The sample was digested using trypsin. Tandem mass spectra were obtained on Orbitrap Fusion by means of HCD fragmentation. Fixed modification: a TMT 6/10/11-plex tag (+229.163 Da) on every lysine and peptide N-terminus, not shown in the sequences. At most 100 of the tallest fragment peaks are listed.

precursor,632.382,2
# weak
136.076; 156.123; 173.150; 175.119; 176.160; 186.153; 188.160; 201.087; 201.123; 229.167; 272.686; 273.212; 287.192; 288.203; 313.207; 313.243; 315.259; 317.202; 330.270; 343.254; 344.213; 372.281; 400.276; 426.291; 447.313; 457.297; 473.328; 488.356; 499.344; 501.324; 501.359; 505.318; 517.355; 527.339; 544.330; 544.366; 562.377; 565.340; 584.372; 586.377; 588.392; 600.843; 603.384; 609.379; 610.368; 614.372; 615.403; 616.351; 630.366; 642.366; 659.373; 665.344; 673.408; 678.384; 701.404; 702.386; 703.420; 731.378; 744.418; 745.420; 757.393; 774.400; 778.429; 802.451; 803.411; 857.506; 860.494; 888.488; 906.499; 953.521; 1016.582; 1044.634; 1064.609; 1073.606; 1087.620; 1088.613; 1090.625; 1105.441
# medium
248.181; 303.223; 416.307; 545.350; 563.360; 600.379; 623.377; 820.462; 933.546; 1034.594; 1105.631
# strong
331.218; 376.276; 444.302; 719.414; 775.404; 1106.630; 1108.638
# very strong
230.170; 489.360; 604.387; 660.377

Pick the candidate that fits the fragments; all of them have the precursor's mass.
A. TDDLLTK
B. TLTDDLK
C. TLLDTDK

TLTDDLK, listed as B.

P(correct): 99%
Fragment matches: 230.170 whole tag, 303.223 a1, 331.218 b1, 376.276 y1, 416.307 a2, 426.291 b2-H2O, 444.302 b2, 489.360 y2, 517.355 a3, 527.339 b3-H2O, 545.350 b3, 586.377 y3-H2O, 604.387 y3, 623.377 precursor-H2O++, 642.366 b4-H2O, 660.377 b4, 701.404 y4-H2O, 702.386 y4-NH3, 719.414 y4, 757.393 b5-H2O, 775.404 b5, 802.451 y5-H2O, 820.462 y5, 860.494 a6, 888.488 b6, 933.546 y6